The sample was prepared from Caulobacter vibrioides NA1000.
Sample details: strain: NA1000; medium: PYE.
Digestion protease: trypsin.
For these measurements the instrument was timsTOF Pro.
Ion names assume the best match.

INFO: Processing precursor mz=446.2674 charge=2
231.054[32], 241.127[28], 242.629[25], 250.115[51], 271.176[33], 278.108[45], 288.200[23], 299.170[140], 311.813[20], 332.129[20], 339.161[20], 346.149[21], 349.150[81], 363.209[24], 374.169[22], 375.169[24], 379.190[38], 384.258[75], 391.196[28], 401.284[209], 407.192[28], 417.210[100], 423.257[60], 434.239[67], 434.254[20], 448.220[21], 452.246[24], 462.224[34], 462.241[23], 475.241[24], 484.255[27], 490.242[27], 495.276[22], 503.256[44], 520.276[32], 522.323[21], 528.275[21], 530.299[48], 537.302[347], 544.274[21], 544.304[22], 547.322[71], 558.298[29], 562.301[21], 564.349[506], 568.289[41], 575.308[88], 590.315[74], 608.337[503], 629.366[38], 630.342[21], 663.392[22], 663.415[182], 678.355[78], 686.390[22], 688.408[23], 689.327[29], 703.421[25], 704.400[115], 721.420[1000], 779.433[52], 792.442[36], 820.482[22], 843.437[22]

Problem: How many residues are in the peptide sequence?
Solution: Its length is 8 residues.

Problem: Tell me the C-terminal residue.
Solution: K, lysine.

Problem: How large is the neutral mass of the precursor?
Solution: Neutral mass = 2 × (m/z − 1.00728) = 890.520 Da.

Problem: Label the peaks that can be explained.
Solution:
mz,ion
299.170,int LAN
349.150,int ANY
391.196,int NYL
423.257,y3
452.246,b5-NH3
520.276,y4-NH3
537.302,y4
608.337,y5
704.400,y6-NH3
721.420,y6
820.482,y7

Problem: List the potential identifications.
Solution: AVLANYLK
Probability: 99%

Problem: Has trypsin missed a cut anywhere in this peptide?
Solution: None were missed.